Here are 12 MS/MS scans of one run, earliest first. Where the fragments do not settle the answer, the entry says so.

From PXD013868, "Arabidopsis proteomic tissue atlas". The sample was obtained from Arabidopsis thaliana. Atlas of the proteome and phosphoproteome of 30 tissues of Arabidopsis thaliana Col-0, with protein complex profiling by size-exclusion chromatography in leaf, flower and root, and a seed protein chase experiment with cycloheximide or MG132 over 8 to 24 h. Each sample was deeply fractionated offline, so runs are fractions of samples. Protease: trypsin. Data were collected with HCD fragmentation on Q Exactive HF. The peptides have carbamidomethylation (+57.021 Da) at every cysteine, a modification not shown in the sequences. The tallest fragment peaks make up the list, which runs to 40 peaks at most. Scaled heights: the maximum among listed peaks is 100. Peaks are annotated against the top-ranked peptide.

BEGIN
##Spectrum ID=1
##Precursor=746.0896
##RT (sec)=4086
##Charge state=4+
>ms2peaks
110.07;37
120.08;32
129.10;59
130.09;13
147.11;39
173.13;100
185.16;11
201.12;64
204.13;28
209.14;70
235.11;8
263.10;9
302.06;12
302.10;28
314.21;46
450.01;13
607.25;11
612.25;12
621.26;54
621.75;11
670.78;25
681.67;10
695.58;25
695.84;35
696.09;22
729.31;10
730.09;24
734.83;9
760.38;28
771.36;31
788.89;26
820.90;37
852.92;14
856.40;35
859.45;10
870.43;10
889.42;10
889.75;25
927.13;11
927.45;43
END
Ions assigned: 147.11 (y1 +K), 771.36 (y13^2+), 820.90 (y14^2+ +V), 870.43 (y15^2+ +V), 263.10 (b2 +FD), 729.31 (b6), 621.26 (b10^2+), 670.78 (b11^2+ +V), 129.10 (y1-H2O), 130.09 (y1-NH3), 788.89 (y14-CH4SO^2+), 612.25 (b10-H2O^2+), 235.11 (a2), 110.07 (immonium H), 120.08 (immonium F)
Ranked matches: {"FDDTHLCNTHVVIDDAGM[Oxidation]IRDTYQK picked at isotope +1": "60%", "FDDTHLCN[Deamidated]THVVIDDAGM[Oxidation]IRDTYQK": "30%"}

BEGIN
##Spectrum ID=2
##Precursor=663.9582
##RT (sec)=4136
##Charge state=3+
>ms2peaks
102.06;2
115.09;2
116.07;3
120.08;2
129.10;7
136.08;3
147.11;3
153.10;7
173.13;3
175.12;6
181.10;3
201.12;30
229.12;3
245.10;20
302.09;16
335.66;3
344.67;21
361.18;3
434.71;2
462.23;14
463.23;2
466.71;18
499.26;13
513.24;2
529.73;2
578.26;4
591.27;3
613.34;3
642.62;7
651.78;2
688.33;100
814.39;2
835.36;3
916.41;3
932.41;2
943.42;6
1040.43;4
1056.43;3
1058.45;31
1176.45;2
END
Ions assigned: 175.12 (y1 +R), 361.18 (y3 +GE), 181.10 (y3^2+), 462.23 (y4 +T), 591.27 (y5 +E), 688.33 (y6 +P), 344.67 (y6^2+), 835.36 (y7 +M[Oxidation]), 932.41 (y8 +P), 466.71 (y8^2+), 229.12 (b2 +DL), 499.26 (b4 +NR), 814.39 (b6 +PW[Dioxidation]), 943.42 (b7 +E), 1058.45 (b8 +D), 529.73 (b8^2+), 578.26 (b9^2+ +P), 651.78 (b10^2+ +M[Oxidation]), 335.66 (y6-H2O^2+), 434.71 (y8-CH4SO^2+), 1040.43 (b8-H2O), 201.12 (a2), 642.62 (precursor-CH4SO^3+), 245.10 (internal PM[Oxidation]), 102.06 (immonium E)
Ranked matches: {"DLNRPW[Dioxidation]EDPM[Oxidation]PETGER": "85%"}

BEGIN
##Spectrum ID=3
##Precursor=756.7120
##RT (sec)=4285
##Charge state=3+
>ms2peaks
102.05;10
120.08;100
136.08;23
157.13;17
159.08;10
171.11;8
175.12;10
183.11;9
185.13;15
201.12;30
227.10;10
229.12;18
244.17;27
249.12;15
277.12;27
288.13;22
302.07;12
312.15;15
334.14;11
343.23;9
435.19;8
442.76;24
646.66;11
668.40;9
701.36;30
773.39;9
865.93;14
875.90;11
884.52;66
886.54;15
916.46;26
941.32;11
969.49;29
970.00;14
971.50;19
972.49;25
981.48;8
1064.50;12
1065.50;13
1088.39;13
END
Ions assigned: 244.17 (y2 +PK), 343.23 (y3 +V), 668.40 (y6 +PLD), 969.49 (y17^2+), 646.66 (y17^3+), 229.12 (b2 +EV), 312.15 (b3-H2O), 981.48 (b9-H2O), 102.05 (a1), 201.12 (a2)
Ranked matches: {"EVTPEVDKTVEEENPLDVPK picked at isotope +1": "85%"}

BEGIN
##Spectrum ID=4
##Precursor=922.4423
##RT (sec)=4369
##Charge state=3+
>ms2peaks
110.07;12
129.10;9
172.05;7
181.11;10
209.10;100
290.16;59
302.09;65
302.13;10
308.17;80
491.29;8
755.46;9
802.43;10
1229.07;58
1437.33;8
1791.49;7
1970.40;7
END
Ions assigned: 1229.07 (y21^2+), 209.10 (b2 +HA), 308.17 (b3 +V), 290.16 (b3-H2O), 181.11 (a2), 110.07 (immonium H)
Ranked matches: {"HAVPVGSAENNMQHYNDIEEQIIR picked at isotope +1": "60%"}

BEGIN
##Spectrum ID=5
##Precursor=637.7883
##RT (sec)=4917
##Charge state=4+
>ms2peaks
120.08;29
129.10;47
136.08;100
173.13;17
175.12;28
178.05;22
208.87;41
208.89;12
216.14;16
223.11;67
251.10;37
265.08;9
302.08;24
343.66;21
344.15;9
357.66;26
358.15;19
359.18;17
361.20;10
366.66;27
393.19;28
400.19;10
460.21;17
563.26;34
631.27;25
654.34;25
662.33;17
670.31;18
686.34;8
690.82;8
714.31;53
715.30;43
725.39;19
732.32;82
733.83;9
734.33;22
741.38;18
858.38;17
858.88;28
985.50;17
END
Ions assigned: 175.12 (y1 +R), 361.20 (y2 +W), 654.34 (y5 +GHV), 725.39 (y6 +A), 690.82 (y11^2+), 734.33 (y12^2+ +S), 216.14 (b2 +SK), 460.21 (b4 +ED), 631.27 (b6 +GN), 732.32 (b7 +T), 366.66 (b7^2+), 714.31 (b7-H2O), 715.30 (b7-NH3), 357.66 (b7-H2O^2+), 358.15 (b7-NH3^2+), 223.11 (internal SY-CO), 251.10 (internal SY), 136.08 (immonium Y)
Ranked matches: {"SKEDGNTVSYSSYEM[Dioxidation]LAGHVWR": "35%"}

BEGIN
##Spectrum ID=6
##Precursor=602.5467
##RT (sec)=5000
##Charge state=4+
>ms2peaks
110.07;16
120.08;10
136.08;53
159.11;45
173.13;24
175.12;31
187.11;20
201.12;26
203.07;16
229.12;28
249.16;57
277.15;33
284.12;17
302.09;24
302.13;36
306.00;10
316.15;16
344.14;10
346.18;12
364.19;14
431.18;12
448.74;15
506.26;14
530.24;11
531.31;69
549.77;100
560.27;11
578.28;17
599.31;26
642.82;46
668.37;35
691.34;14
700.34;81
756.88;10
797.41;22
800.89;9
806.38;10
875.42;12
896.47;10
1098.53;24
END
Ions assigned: 175.12 (y1 +R), 531.31 (y4 +PMK), 668.37 (y5 +H), 797.41 (y6 +E), 896.47 (y7 +V), 448.74 (y7^2+), 506.26 (y8^2+ +D), 1098.53 (y9 +S), 549.77 (y9^2+), 599.31 (y10^2+ +V), 642.82 (y11^2+ +S), 700.34 (y12^2+ +D), 756.88 (y13^2+ +L), 277.15 (b2 +LY), 364.19 (b3 +S), 578.28 (b5 +VD), 806.38 (b7 +LD), 691.34 (y12-H2O^2+), 346.18 (b3-H2O), 560.27 (b5-H2O), 875.42 (b8-H2O), 249.16 (a2), 159.11 (internal SV-CO), 173.13 (internal SL-CO), 187.11 (internal SV), 201.12 (internal SL), 203.07 (internal DS), 229.12 (internal DL), 284.12 (internal SVD-H2O), 302.13 (internal SVD), 316.15 (internal LDS), 344.14 (internal DLD), 431.18 (internal DLDS), 110.07 (immonium H), 136.08 (immonium Y)
Ranked matches: {"LYSVDLDSLDSVSDVEHPMKR picked at isotope +2": "99%"}

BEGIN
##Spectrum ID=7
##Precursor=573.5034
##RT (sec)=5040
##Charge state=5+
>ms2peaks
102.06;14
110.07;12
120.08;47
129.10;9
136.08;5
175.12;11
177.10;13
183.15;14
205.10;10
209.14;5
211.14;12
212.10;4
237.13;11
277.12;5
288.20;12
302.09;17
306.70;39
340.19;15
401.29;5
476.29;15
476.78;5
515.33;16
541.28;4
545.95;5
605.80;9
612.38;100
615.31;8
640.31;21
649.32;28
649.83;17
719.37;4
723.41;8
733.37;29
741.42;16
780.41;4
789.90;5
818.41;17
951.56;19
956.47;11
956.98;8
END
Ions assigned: 175.12 (y1 +R), 288.20 (y2 +L), 401.29 (y3 +I), 515.33 (y4 +N), 612.38 (y5 +P), 306.70 (y5^2+), 741.42 (y6 +E), 951.56 (y8 +PL), 476.29 (y8^2+), 237.13 (b2 +HV), 723.41 (b6), 541.28 (b9^2+ +QTE), 605.80 (b10^2+ +E), 649.32 (b11^2+ +S), 733.37 (b13^2+ +PA), 789.90 (b14^2+ +L), 818.41 (b15^2+ +G), 545.95 (b15^3+), 956.47 (b17^2+ +FE), 640.31 (b11-H2O^2+), 209.14 (a2), 177.10 (internal GF-CO), 183.15 (internal PL-CO), 205.10 (internal GF), 211.14 (internal PL), 212.10 (internal PN), 277.12 (internal FE), 340.19 (internal EPL), 615.31 (internal PALGFE), 102.06 (immonium E), 110.07 (immonium H), 120.08 (immonium F)
Ranked matches: {"HVLHVHQTEESPALGFEPLEPNILR picked at isotope +1": "99%"}

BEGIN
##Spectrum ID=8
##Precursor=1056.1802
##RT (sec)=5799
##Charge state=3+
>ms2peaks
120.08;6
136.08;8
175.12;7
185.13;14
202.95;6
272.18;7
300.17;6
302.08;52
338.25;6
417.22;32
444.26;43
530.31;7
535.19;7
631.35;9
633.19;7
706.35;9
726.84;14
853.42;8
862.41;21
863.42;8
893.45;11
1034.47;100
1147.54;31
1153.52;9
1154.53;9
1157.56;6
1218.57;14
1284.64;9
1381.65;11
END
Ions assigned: 175.12 (y1 +R), 417.22 (y3 +NQ), 530.31 (y4 +I), 631.35 (y5 +T), 862.41 (y7 +CA), 1034.47 (y9 +GD), 1147.54 (y10 +L), 1218.57 (y11 +A), 1381.65 (y12 +Y), 185.13 (b2 +AL), 1284.64 (b11), 272.18 (internal WL-CO), 300.17 (internal WL), 136.08 (immonium Y)
Ranked matches: {"ALATDEWLRVEGTDNIYALGDCATINQR picked at isotope +1": "85%", "ALATDEWLRVEGTDN[Deamidated]IYALGDCATINQR": "5%"}

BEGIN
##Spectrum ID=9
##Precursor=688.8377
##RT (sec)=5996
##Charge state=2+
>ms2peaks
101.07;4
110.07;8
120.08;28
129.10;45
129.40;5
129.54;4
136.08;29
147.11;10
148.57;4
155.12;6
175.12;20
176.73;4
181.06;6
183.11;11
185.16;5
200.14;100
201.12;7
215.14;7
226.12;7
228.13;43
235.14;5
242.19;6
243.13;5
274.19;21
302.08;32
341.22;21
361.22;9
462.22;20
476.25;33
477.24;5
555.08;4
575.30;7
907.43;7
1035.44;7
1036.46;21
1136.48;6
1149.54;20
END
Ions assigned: 147.11 (y1 +K), 462.22 (y4 +AED), 575.30 (y5 +L), 1036.46 (y8 +ENW[Dioxidation]), 1149.54 (y9 +L), 228.13 (b2 +NL), 341.22 (b3 +L), 129.10 (y1-H2O), 200.14 (a2), 215.14 (internal LE-CO), 243.13 (internal LE)
Ranked matches: {"NLLENW[Dioxidation]LAEDK": "85%"}

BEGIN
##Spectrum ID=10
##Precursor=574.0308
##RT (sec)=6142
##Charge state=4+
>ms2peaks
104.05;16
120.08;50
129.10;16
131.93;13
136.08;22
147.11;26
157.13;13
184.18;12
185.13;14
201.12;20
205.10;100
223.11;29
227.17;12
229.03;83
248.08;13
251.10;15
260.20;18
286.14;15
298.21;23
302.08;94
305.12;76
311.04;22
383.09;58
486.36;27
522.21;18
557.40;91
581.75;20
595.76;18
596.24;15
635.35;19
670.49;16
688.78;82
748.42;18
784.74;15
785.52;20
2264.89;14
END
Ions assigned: 147.11 (y1 +K), 260.20 (y2 +L), 486.36 (y4 +LL), 557.40 (y5 +A), 670.49 (y6 +I), 785.52 (y7 +D), 522.21 (b9^2+), 595.76 (b10^2+ +F), 688.78 (b12^2+ +AD), 129.10 (y1-H2O), 298.21 (internal IAL), 104.05 (immonium M), 120.08 (immonium F), 136.08 (immonium Y)
Ranked matches: {"DTSHYHSTNFADMDIALLLK picked at isotope +1": "90%"}

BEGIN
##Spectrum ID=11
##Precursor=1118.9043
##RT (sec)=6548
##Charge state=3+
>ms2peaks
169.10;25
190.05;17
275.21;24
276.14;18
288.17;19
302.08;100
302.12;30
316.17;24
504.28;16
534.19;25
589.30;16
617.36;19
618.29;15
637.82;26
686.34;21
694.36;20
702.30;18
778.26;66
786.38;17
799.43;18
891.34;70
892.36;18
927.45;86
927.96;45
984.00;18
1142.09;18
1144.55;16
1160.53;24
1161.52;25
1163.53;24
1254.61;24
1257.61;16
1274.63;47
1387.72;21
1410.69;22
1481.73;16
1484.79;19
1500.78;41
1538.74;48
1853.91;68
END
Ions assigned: 275.21 (y2 +KK), 504.28 (y4 +ND), 617.36 (y5 +L), 1254.61 (y10), 1410.69 (y12 +GV), 1481.73 (y13 +A), 1538.74 (y14 +G), 1853.91 (y17 +PAF), 927.45 (y17^2+), 984.00 (y18^2+ +L), 276.14 (b2 +QF), 589.30 (b5 +DVV), 1274.63 (b11), 637.82 (b11^2+), 1387.72 (b12 +I), 694.36 (b12^2+), 1500.78 (b13 +L), 799.43 (b14^2+ +P), 1257.61 (b11-NH3), 169.10 (internal PA), 316.17 (internal PAF)
Ranked matches: {"QFDVVEKDDVVILPAFGAGVDEMYVLNDKK picked at isotope +1": "90%"}

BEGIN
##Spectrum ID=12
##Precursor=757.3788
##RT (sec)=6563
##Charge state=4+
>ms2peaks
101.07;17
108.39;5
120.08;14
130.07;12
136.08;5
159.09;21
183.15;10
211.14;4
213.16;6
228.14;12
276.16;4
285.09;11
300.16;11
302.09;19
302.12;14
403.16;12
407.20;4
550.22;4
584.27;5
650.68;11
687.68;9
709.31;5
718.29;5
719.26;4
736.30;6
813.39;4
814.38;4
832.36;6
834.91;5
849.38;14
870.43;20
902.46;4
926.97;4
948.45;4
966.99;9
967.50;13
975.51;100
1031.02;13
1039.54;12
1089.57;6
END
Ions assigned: 584.27 (y5), 813.39 (y7 +TQ), 407.20 (y7^2+), 834.91 (y14^2+), 870.43 (y15^2+ +A), 926.97 (y16^2+ +L), 975.51 (y17^2+ +P), 650.68 (y17^3+), 1039.54 (y18^2+ +Q), 302.12 (b2 +WD), 403.16 (b3 +T), 736.30 (b6 +FGE), 849.38 (b7 +L), 948.45 (b8 +V), 130.07 (y2-NH3^2+), 966.99 (y17-NH3^2+), 1031.02 (y18-NH3^2+), 718.29 (b6-H2O), 183.15 (internal PL-CO), 211.14 (internal PL), 213.16 (internal LV), 228.14 (internal VQ), 300.16 (internal GEL), 101.07 (immonium Q), 120.08 (immonium F), 159.09 (immonium W), 967.50 (y17-NH3^2+ iso1)
Ranked matches: {"WDTFGELVQPLASVRPWMVTQGNHEK picked at isotope +1": "90%"}